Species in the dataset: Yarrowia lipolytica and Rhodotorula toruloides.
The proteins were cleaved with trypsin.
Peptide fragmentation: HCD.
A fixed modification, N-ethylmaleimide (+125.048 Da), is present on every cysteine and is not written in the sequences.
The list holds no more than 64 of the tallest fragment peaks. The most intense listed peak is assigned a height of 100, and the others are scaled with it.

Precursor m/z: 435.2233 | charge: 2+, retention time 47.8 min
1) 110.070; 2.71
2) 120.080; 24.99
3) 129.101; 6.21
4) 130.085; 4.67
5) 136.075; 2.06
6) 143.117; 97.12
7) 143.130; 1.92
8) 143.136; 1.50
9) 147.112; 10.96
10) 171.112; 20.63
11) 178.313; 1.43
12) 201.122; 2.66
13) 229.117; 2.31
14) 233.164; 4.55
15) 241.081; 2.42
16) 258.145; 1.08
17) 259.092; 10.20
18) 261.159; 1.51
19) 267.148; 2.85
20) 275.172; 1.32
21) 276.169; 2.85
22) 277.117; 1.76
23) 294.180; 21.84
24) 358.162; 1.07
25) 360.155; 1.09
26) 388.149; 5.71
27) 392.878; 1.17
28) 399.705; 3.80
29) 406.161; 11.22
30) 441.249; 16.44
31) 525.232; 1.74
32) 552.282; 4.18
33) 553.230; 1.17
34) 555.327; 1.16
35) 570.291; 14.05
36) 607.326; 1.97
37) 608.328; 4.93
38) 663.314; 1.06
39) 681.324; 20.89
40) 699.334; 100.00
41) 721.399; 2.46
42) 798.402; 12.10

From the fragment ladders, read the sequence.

Precursor (2+) at m/z 435.2233: neutral mass 868.432 Da.

y ladder, read from the C-terminal end, beginning with water plus a proton (19.018):
y1 147.112: +128.094 = K
y2 294.180: +147.068 = F
y3 441.249: +147.069 = F
y4 570.291: +129.042 = E
y5 699.334: +129.043 = E
y6 798.402: +99.068 = V
MH+ minus the last y ion: 71.04 = A

The spectrum matches AVEEFFK, whose calculated mass is 868.433 Da.

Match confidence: very high
Assignments: 147.112 (y1), 294.180 (y2), 441.249 (y3), 570.291 (y4), 699.334 (y5), 798.402 (y6), 399.705 (y6²⁺), 171.112 (b2), 129.101 (y1-H2O), 130.085 (y1-NH3), 276.169 (y2-H2O), 552.282 (y4-H2O), 681.324 (y5-H2O), 143.117 (a2), 201.122 (internal-VE-CO), 229.117 (internal-VE), 241.081 (internal-EE-H2O), 259.092 (internal-EE), 277.117 (internal-EF), 358.162 (internal-VEE), 388.149 (internal-EEF-H2O), 406.161 (internal-EEF), 553.230 (internal-EEFF), 120.080 (F immonium)